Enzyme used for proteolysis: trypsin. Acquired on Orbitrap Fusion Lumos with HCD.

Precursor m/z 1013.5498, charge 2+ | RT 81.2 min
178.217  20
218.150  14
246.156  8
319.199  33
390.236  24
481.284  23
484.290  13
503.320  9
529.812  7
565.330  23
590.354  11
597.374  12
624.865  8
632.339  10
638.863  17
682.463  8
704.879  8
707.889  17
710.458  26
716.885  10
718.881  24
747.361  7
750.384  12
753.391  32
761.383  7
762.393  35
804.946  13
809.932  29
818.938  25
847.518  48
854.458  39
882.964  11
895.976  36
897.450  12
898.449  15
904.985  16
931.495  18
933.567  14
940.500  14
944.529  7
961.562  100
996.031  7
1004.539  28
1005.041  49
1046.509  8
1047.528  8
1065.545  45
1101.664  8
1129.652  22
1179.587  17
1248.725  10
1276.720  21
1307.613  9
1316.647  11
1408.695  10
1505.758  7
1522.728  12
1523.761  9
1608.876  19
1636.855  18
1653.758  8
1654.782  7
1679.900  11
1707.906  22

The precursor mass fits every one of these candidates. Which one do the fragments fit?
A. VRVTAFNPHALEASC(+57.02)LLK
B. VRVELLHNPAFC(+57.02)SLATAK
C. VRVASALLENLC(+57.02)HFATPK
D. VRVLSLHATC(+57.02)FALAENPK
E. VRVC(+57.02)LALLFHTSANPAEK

B; VRVELLHNPAFC(+57.02)SLATAK. For the b and y ions, the match counts are 3 for A, 28 for B, 1 for C, 1 for D and 2 for E.

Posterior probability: 0.99
Peak identities: b8 961.56 | parent-NH3^2 1005.04 | b7 847.52 | y10 1065.55 | b15^2 854.46 | b16-H2O^2 895.98 | b13^2 762.39 | y3 319.20 | b13-H2O^2 753.39 | b14-H2O^2 809.93 | parent-H2O^2 1004.54 | b6 710.46 | b14^2 818.94 | b12^2 718.88 | y4 390.24 | b10^2 565.33 | b10 1129.65 | b15 1707.91 | b11 1276.72 | a14 1608.88 | b17-H2O^2 931.50 | b14 1636.86 | y11 1179.59 | b11^2 638.86 | b16^2 904.99 | y2 218.15 | b17^2 940.50 | a8 933.57 | b4 484.29 | b5 597.37 | y7 750.38 | y8 897.45 | y6 590.35 | y12 1316.65 | a15 1679.90 | a11 1248.73 | y5 503.32 | a10 1101.66 | a6 682.46 | y10-H2O 1047.53 | b9^2 529.81 | b8-NH3 944.53